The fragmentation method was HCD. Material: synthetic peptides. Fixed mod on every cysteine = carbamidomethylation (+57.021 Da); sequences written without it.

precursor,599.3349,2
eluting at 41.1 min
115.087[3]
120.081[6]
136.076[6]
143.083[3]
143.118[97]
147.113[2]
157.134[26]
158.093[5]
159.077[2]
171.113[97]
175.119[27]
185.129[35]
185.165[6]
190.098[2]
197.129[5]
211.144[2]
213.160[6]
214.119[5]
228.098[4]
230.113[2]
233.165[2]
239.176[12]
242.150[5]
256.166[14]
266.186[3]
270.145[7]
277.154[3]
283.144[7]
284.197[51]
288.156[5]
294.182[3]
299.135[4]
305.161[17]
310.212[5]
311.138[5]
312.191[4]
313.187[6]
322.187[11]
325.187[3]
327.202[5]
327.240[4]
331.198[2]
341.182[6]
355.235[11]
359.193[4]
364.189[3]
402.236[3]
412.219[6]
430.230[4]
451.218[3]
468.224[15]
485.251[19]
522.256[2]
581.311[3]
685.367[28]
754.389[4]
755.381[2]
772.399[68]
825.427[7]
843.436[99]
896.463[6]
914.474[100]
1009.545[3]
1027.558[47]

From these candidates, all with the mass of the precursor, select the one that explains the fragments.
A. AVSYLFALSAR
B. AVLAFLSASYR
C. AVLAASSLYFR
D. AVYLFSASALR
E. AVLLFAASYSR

AVLAASSLYFR, choice C. Totals of matched b and y ions: 3 for A, 7 for B, 11 for C, 3 for D and 5 for E.

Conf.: very strong
Ions assigned: 175.119 is y1; 322.187 is y2; 485.251 is y3; 685.367 is y5; 772.399 is y6; 843.436 is y7; 914.474 is y8; 1027.558 is y9; 171.113 is b2; 284.197 is b3; 355.235 is b4; 158.093 is y1-NH3; 305.161 is y2-NH3; 468.224 is y3-NH3; 581.311 is y4-NH3; 754.389 is y6-H2O; 825.427 is y7-H2O; 896.463 is y8-H2O; 1009.545 is y9-H2O; 266.186 is b3-H2O; 143.118 is a2; 327.240 is a4; 115.087 is int AA-CO; 143.083 is int AA; 157.134 is int LA-CO; 159.077 is int AS; 185.129 is int LA; 185.165 is int VL-CO; 213.160 is int VL; 230.113 is int AAS; 256.166 is int LAA; 270.145 is int SSL-H2O; 277.154 is int LY; 283.144 is int YF-CO; 288.156 is int SSL; 311.138 is int YF; 359.193 is int ASSL; 364.189 is int SLY; 451.218 is int SSLY; 120.081 is imm F; 136.076 is imm Y